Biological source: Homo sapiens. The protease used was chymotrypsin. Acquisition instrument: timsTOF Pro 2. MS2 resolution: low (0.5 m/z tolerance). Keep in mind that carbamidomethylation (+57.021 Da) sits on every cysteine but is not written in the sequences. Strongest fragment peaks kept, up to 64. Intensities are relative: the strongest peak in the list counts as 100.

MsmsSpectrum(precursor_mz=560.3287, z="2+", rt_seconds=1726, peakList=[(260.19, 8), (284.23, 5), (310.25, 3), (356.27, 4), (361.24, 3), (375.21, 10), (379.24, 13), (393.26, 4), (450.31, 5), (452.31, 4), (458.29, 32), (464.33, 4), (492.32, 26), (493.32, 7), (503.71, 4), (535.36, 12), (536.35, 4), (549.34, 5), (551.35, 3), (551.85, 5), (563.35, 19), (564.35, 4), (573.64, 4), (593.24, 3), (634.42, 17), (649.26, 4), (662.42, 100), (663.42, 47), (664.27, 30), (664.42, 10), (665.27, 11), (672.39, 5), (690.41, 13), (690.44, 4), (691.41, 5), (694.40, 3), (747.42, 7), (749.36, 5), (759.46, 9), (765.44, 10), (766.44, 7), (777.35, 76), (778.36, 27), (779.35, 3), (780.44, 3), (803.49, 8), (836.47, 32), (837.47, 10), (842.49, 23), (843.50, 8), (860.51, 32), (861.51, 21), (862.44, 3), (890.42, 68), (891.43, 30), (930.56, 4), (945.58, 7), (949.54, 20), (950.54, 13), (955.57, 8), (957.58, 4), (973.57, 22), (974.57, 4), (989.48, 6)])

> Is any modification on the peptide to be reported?
No, none to report.

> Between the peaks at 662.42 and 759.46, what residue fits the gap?
The residue matching the gap of 97.04 is proline (P), residue mass 97.05.

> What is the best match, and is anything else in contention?
GILAAHVPTLQ
Confidence in the match: 99%

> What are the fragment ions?
260.19 (y2), 284.23 (b3), 361.24 (y3), 458.29 (y4), 535.36 (a6), 551.35 (parent-H2O²⁺), 563.35 (b6), 564.35 (b6 iso1), 634.42 (a7), 662.42 (b7), 663.42 (b7 iso1), 694.40 (y6), 747.42 (y7-H2O), 759.46 (b8), 765.44 (y7), 836.47 (y8), 837.47 (y8 iso1), 842.49 (b9-H2O), 843.50 (b9-H2O iso1), 860.51 (b9), 861.51 (b9 iso1), 945.58 (a10), 949.54 (y9), 950.54 (y9 iso1), 955.57 (b10-H2O), 973.57 (b10), 974.57 (b10 iso1)

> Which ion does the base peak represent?
You are looking at b7 at m/z 662.42, which corresponds to the first 7 residues (GILAAHV), charge 1+.

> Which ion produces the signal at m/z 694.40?
The peak at m/z 694.40 is y6: the last 6 residues (HVPTLQ), charge 1+.

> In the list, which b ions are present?
b3, b6, b7, b8, b9 and b10.

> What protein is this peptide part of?
ATP synthase F(1) complex subunit delta, mitochondrial (ATP5F1D, P30049), residues 68 to 78.